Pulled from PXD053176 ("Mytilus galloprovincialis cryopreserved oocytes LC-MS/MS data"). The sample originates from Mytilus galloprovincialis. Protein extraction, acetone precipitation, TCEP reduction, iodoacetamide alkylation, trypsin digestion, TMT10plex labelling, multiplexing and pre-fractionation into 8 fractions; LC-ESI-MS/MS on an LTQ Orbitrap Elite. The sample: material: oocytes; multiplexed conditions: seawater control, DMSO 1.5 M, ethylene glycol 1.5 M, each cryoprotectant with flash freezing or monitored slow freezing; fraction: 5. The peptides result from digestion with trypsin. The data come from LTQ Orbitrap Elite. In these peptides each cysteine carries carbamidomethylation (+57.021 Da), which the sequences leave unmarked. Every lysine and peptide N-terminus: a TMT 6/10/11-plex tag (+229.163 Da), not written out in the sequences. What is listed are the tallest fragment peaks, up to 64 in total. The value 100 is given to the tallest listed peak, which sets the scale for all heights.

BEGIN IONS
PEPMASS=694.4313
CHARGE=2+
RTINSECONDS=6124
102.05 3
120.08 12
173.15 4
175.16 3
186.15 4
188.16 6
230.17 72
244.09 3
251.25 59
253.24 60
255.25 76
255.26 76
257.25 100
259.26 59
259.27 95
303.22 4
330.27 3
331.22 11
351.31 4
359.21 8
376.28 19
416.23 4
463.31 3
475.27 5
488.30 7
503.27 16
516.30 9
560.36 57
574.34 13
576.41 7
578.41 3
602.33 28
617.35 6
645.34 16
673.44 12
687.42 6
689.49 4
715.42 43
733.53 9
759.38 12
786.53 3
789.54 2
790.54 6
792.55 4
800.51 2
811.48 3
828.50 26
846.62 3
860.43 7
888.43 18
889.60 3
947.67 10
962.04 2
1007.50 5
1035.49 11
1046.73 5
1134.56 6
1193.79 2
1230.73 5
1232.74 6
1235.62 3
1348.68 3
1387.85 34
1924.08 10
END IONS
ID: EGSVIIPSK
Est. probability: 0.99
Alternatives: none close
Modifications: only the fixed ones | Molecular formula: C57[13C]8H112N12[15N]2O18 | Theoretical neutral mass: 1386.8488 Da | Share of listed intensity explained: 33% | Backbone bonds with an ion: 8 of 8 | Taxon: Mytilus galloprovincialis | Precursor neutral mass: 1386.848 Da
Fragment annotation:
102.05: imm E
230.17: tag ion
331.22: a_1
359.21: b_1
376.28: y_1
416.23: b_2
463.31: y_2
475.27: a_3
503.27: b_3
560.36: y_3
574.34: a_4
602.33: b_4
673.44: y_4
687.42: a_5
715.42: b_5
786.53: y_5
800.51: a_6
828.50: b_6
1387.85: parent
Another precursor seems to contribute: TNAENEFVTIKK [z=3] - b_3 516.30, b_4 645.34, y_2 733.53, b_5 759.38, y_3 846.62, b_6 888.43, y_4 947.67, b_7 1035.49, y_5 1046.73, b_8 1134.56